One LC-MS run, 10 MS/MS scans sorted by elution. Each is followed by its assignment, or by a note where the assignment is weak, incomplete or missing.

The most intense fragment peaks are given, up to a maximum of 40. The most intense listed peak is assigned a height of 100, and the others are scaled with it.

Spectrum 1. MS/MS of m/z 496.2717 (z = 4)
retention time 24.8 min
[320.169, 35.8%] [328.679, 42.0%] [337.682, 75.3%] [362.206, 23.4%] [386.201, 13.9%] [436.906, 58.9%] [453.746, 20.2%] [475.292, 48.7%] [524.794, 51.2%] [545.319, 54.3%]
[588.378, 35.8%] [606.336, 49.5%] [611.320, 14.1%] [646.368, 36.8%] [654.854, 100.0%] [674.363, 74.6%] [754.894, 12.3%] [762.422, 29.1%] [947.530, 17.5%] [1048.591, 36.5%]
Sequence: YRPKEPYTGKC[Propionamide]LLNTK 90%
Fragment annotation:
m/z 654.854: y11^2+
m/z 337.682: b5^2+
m/z 674.363: b5
m/z 436.906: y11^3+
m/z 545.319: b4
m/z 524.794: y9^2+
m/z 606.336: y10^2+
m/z 475.292: y4
m/z 328.679: b5-18^2+
m/z 646.368: a5
m/z 1048.591: y9
m/z 588.378: y5
m/z 320.169: b2
m/z 762.422: y6
m/z 362.206: y3
m/z 947.530: y8

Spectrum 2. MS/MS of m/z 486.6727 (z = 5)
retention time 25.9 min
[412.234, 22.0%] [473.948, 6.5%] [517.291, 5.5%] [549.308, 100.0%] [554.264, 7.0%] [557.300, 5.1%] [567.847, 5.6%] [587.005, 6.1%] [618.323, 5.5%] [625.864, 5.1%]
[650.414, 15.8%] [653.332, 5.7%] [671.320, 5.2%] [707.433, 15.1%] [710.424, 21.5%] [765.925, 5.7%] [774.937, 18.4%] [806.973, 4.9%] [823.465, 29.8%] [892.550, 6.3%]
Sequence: EGQSIGVIPEGIDKNGKPHK[Carbamidomethyl]LR 10% / EGQSIGVIPEGIDKNGKPH[Carbamidomethyl]KLR 10% / EGQSIGVIPEGIDKNGK[Carbamidomethyl]PHKLR 10% / none of these 70%
Fragment annotation (best match):
m/z 549.308: y14^3+
m/z 823.465: y14^2+
m/z 710.424: y12^2+
m/z 774.937: y13^2+
m/z 707.433: y5
m/z 554.264: b6-18
m/z 473.948: y12^3+
m/z 892.550: y7
m/z 587.005: y15^3+
m/z 653.332: b7-18
m/z 765.925: y13-18^2+
m/z 567.847: y9^2+

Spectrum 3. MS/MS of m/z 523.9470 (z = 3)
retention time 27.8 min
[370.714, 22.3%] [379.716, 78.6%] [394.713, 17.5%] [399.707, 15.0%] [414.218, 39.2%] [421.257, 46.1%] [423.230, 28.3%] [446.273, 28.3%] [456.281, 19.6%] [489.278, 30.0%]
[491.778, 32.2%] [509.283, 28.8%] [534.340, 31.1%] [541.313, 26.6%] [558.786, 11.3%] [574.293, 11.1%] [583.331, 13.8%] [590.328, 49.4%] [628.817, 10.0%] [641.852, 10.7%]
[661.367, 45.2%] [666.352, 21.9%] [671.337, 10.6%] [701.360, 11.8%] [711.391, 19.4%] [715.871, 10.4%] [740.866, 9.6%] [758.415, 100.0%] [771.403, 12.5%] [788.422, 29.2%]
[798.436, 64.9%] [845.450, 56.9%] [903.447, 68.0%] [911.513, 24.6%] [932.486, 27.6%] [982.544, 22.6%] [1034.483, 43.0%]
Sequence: HVAIIMDGNGRWAK via the M+2 peak 90%
Fragment annotation:
m/z 903.447: y8
m/z 421.257: b4
m/z 1034.483: y9
m/z 534.340: b5
m/z 788.422: y7
m/z 666.352: y12^2+
m/z 394.713: y7^2+
m/z 771.403: y7-17
m/z 574.293: y10^2+
m/z 715.871: y13^2+

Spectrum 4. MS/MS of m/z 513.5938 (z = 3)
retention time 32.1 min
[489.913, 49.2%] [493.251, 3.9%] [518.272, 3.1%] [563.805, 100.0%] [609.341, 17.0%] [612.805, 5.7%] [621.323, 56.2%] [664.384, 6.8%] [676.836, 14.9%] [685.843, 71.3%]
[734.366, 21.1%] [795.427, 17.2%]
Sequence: APEN[Deamidated]FRVDYAISR 90%
Fragment annotation:
m/z 563.805: y9^2+
m/z 685.843: y11^2+
m/z 621.323: y10^2+
m/z 489.913: y12^3+
m/z 734.366: y12^2+
m/z 609.341: y5
m/z 676.836: y11-18^2+
m/z 612.805: y10-17^2+
m/z 518.272: N[Deamidated]FRV internal

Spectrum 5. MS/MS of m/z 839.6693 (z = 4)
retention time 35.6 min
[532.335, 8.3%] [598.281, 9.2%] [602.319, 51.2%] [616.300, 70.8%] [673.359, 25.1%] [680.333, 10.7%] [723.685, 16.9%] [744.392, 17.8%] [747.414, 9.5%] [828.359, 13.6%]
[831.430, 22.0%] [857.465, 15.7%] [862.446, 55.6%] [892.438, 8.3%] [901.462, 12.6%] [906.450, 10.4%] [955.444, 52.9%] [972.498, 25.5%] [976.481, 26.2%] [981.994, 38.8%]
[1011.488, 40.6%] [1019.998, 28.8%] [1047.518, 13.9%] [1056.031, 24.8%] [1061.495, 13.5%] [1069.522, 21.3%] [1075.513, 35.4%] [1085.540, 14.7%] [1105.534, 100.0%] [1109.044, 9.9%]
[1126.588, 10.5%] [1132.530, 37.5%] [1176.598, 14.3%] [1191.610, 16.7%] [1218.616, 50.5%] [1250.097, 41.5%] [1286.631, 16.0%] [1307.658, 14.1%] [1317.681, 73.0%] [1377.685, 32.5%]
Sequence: RLVYTNDGGEIVKGVC[Carbamidomethyl]SNFLC[Carbamidomethyl]DLKPGDEAK via the M+1 peak 60% / RLVYTNDGGEIVKGVC[Carbamidomethyl]SN[Deamidated]FLC[Carbamidomethyl]DLKPGDEAK 20% / none of these 20%
Fragment annotation (best match):
m/z 1105.534: b10
m/z 1317.681: b12
m/z 616.300: y6
m/z 862.446: b7
m/z 955.444: y17^2+
m/z 1218.616: b11
m/z 981.994: b18^2+
m/z 1132.530: y10
m/z 976.481: b9
m/z 972.498: y9
m/z 744.392: y7
m/z 857.465: y8
m/z 901.462: b8-18
m/z 747.414: b6
m/z 598.281: y6-18

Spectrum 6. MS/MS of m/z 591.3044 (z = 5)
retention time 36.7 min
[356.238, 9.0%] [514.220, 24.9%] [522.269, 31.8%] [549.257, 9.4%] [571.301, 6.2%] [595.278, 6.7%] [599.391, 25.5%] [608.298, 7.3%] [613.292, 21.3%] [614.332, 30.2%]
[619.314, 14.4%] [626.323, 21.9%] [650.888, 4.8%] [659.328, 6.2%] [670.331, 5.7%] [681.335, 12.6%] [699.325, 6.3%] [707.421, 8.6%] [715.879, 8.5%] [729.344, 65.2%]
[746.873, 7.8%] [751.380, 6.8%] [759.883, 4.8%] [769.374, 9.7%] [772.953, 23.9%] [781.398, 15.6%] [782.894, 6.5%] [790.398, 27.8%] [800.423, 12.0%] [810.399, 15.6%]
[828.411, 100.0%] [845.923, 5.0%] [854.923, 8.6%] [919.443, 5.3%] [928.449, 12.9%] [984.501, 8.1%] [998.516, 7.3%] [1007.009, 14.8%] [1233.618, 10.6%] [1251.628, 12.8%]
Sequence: SKPETGEVIGVFESLQPSDTDLGAKVPK + an aluminium ion in place of three protons (+23.958 Da) (site open) 40% / none of these 60%
Fragment annotation:
m/z 828.411: b8
m/z 729.344: b7
m/z 790.398: y15^2+
m/z 599.391: y6
m/z 514.220: PETGE internal
m/z 626.323: y12^2+
m/z 781.398: y15-18^2+
m/z 810.399: b8-18
m/z 619.314: y17^3+
m/z 928.449: y17^2+
m/z 1251.628: y12
m/z 681.335: y13-18^2+
m/z 800.423: a8
m/z 1233.618: y12-18
m/z 854.923: y16^2+
m/z 746.873: y14^2+
m/z 998.516: b10
m/z 919.443: y17-18^2+
m/z 845.923: y16-18^2+

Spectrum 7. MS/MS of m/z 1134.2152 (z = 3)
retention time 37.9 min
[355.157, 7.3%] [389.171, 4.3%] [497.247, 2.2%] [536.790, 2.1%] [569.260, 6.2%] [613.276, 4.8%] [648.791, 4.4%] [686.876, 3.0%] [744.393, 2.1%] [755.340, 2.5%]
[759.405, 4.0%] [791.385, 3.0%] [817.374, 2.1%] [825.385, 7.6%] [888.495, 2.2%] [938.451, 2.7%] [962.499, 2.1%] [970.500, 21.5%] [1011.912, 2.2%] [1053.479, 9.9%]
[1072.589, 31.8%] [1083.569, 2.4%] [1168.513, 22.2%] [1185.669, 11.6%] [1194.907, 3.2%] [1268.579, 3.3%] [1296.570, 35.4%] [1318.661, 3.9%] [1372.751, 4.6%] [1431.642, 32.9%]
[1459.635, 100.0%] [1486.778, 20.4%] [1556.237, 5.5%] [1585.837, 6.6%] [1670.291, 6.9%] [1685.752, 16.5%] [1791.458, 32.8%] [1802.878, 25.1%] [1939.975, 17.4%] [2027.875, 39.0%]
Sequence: GGRPEFFFDDGAYPEQVDWIGQKNQIDAAK via the M+2 peak 99%
Fragment annotation:
m/z 1459.635: b13
m/z 2027.875: b18
m/z 1296.570: b12
m/z 1431.642: a13
m/z 1072.589: y10
m/z 1168.513: b10
m/z 970.500: y17^2+
m/z 1486.778: y13
m/z 1939.975: y17
m/z 1685.752: b15
m/z 1185.669: y11
m/z 1053.479: b9
m/z 1585.837: y14
m/z 569.260: PEQVD internal
m/z 1556.237: y27-17^2+
m/z 613.276: b11^2+
m/z 648.791: b12^2+
m/z 759.405: y7
m/z 1268.579: a12
m/z 791.385: b7
m/z 938.451: b8
m/z 755.340: PEQVDW internal
m/z 497.247: b5
m/z 536.790: y10^2+

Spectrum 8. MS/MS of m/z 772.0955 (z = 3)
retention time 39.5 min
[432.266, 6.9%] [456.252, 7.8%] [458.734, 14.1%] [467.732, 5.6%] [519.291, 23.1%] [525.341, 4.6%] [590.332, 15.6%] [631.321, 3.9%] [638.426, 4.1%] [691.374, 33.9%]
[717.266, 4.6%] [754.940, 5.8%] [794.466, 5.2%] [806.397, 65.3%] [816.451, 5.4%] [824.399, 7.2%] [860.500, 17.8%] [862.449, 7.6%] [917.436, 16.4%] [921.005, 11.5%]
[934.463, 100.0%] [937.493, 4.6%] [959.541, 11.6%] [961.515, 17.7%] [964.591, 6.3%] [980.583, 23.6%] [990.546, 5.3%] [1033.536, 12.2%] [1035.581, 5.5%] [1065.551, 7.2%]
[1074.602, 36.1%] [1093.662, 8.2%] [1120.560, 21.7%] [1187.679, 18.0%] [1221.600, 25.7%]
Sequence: IDLNP[Oxidation]IKGLLTSVQDTASSVAR 30% / none of these 70%
Fragment annotation:
m/z 934.463: y9
m/z 806.397: y8
m/z 691.374: y7
m/z 1221.600: y12
m/z 980.583: b9
m/z 519.291: y5
m/z 1120.560: y11
m/z 917.436: y9-17
m/z 590.332: y6
m/z 458.734: y9-18^2+
m/z 1033.536: y10
m/z 921.005: y18-18^2+
m/z 1093.662: b10
m/z 456.252: b4
m/z 754.940: b14^2+
m/z 467.732: y9^2+
m/z 525.341: P[Oxidation]IKGL internal
m/z 638.426: P[Oxidation]IKGLL internal

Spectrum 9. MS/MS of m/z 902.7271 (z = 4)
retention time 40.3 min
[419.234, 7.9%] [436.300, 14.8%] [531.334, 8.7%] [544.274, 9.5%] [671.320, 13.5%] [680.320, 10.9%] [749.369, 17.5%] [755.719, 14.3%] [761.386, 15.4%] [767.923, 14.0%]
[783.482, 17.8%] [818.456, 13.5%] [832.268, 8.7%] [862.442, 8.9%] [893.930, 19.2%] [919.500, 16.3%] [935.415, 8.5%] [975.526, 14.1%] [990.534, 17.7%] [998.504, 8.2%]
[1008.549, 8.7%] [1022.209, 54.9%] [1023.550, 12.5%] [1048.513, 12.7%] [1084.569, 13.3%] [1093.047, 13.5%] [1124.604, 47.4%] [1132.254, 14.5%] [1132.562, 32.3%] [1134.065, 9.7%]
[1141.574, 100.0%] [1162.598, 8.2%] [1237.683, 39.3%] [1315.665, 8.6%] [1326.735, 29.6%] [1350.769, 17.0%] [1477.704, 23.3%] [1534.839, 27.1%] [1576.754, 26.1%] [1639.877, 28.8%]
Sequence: TISNQPPLKFSLPSDNTQSW[Oxidation]LLTTYLDKDLR 40% / none of these 60%
Fragment annotation:
m/z 1141.574: y19^2+
m/z 1022.209: y26^3+
m/z 1124.604: y9
m/z 1237.683: y10
m/z 1132.562: y19-18^2+
m/z 1639.877: y13
m/z 1534.839: y12-18
m/z 1350.769: y11
m/z 761.386: y19^3+
m/z 767.923: y12-18^2+
m/z 1093.047: y18^2+
m/z 1023.550: y8
m/z 544.274: b5

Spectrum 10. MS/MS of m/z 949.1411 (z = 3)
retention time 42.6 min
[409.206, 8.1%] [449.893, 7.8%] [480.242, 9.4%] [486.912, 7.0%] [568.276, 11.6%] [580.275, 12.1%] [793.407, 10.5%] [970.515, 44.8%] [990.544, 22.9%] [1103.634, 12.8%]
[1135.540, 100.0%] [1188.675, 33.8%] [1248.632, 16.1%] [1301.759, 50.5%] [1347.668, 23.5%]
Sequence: AASFDAEVNPPDVAIVLPMDGFHLYR via the M+1 peak 40% / AASFDAEVN[Deamidated]PPDVAIVLPMDGFHLYR 20% / none of these 40%
Fragment annotation (best match):
m/z 1135.540: y9
m/z 970.515: y17^2+
m/z 1248.632: y10
m/z 568.276: y9^2+

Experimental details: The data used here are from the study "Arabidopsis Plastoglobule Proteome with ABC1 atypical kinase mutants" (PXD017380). The sample is from Arabidopsis thaliana. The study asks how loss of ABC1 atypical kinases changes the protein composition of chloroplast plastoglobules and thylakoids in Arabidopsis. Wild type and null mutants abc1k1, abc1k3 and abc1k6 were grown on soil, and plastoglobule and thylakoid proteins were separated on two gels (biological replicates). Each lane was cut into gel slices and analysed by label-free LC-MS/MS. The sample: strain: Col-0; time: 2.5 weeks growth; medium: soil, 16 hour photoperiod. Enzymatic digestion was performed using trypsin. Acquired on Q Exactive.